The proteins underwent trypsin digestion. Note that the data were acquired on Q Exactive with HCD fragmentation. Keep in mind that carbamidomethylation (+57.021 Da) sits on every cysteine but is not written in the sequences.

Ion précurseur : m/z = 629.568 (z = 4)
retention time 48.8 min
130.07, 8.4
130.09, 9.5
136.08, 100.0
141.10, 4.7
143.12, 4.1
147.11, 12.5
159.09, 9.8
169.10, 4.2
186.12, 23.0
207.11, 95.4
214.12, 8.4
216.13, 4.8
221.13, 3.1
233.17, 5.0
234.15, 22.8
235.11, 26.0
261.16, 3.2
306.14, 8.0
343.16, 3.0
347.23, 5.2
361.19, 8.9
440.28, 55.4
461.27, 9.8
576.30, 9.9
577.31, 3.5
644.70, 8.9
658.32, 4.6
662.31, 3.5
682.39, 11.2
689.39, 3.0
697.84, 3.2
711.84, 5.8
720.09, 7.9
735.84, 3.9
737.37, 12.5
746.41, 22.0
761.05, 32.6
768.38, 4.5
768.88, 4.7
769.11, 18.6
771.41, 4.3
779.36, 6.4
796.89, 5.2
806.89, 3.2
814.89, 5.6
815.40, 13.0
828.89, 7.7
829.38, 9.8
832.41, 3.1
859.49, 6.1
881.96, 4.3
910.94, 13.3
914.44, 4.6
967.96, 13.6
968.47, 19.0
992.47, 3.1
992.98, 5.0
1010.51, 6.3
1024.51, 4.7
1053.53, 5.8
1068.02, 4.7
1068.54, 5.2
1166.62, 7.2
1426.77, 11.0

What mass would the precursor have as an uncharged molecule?
Mass (neutral) 2514.243 Da, computed as (m/z − 1.00728) × 4.

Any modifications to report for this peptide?
None.

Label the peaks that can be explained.
y1 147.11 | y2 234.15 | y3 347.23 | y4 461.27 | y5 576.30 | y6 689.39 | y7 746.41 | y8 859.49 | y14++ 881.96 | y19+++ 737.37 | y20+++ 761.05 | y21+++ 815.40 | b2 235.11 | b3 306.14 | b12++ 662.31 | b13++ 735.84 | b14++ 828.89 | y1-NH3 130.09 | y2-H2O 216.13 | a2 207.11 | int(LDN) 343.16 | imm Y 136.08 | imm W 159.09

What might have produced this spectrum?
AYAAGFGDRREEFWLGLDNLSK - 99%

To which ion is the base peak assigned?
m/z 136.08 is labelled imm Y, which refers to the immonium ion of tyrosine.

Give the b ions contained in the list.
b2, b3, b12, b13 and b14.

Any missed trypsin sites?
Cleavage was missed after R9 and R10, for a total of 2.